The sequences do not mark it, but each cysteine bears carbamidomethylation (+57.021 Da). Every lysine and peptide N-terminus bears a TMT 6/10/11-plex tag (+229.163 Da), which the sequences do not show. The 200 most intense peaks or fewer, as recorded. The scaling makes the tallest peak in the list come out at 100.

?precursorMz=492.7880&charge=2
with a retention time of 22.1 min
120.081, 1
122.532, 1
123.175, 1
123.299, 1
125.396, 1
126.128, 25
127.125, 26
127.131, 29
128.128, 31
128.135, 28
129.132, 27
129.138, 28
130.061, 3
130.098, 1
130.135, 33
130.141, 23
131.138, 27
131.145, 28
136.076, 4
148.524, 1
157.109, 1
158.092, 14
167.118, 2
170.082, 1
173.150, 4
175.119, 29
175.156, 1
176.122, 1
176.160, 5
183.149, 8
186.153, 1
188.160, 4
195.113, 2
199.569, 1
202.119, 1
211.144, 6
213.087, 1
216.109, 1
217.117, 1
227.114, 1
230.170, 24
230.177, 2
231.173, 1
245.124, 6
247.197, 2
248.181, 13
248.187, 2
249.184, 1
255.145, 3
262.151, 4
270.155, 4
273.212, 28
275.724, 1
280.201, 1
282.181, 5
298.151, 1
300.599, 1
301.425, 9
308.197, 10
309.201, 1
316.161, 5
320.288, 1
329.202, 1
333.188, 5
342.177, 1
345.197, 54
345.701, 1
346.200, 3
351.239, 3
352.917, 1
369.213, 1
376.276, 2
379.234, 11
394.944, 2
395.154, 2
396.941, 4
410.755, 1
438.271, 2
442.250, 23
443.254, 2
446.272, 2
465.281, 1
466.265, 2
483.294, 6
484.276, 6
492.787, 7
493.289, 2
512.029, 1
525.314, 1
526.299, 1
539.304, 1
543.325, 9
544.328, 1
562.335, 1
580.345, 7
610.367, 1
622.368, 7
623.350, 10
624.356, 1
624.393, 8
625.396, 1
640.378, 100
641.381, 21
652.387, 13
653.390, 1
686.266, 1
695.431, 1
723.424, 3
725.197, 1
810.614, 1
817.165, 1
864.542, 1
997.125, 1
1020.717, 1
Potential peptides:
1. DPPIASR (99%)
PTMs: only the fixed ones | Error: +1.2 ppm | Share of listed intensity explained: 84% | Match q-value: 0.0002 | Organism: Mus musculus | Neutral mass: 983.561 Da | Order taken from the database: none
Assigned peaks:
640.378,y6
345.197,b1
130.135,tag reporter
128.128,tag reporter
127.131,tag reporter
175.119,y1
131.145,tag reporter
129.138,tag reporter
128.135,tag reporter
129.132,tag reporter
131.138,tag reporter
127.125,tag reporter
126.128,tag reporter
230.170,intact tag
130.141,tag reporter
442.250,b2
641.381,y6 M+1
158.092,y1-NH3
652.387,b4
379.234,internal PPIA
623.350,y6-NH3
308.197,internal PPI
543.325,y5
624.393,a4
183.149,internal PI-CO
622.368,y6-H2O
492.787,precursor^2+
245.124,y2-NH3
484.276,precursor-NH3^2+
211.144,internal PI
282.181,internal PIA
316.161,y3-NH3
333.188,y3
262.151,y2
723.424,b5
346.200,b1 M+1
466.265,internal PPIAS
167.118,internal PP-CO
446.272,y4
443.254,b2 M+1
195.113,internal PP
493.289,precursor^2+ M+1
539.304,b3
526.299,y5-NH3
624.356,y6-NH3 M+1
653.390,b4 M+1
157.109,y1-H2O
544.328,y5 M+1
625.396,a4 M+1
369.213,internal PIAS
695.431,a5
231.173,intact tag M+1
176.122,y1 M+1
525.314,y5-H2O
309.201,internal PPI M+1

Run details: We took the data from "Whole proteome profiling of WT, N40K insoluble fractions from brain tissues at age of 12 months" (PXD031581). Organism of origin: Mus musculus. Sample conditions: run type: fraction series; material: hippocampus; time: 12 months of age; extract: RIPA-insoluble fraction (8 M urea, 2% SDS); tmt mix: wild type and N40K transgenic; fraction: 25. The proteins had been digested by trypsin. Instrument used: Q Exactive HF. Fragmentation used: HCD.